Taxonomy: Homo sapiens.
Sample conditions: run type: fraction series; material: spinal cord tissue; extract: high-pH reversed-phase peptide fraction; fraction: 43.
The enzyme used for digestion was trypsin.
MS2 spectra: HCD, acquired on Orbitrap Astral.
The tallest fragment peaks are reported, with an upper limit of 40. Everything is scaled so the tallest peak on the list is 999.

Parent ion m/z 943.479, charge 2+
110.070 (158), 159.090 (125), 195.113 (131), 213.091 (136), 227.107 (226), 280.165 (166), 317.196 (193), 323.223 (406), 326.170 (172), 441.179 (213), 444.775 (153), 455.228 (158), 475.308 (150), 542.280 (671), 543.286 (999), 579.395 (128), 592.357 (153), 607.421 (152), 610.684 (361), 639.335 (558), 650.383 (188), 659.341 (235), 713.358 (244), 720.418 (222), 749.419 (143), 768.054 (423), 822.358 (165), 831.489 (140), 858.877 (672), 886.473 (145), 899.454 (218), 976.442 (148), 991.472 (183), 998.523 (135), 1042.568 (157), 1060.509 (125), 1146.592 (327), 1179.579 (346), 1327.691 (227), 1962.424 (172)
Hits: {"(tmtpro)-EVSQPDWTPPPEVT": "possible"}
Identified fragments:
542.280 y5
639.335 y6 +P
1146.592 b7
592.357 a3
159.090 imm(W)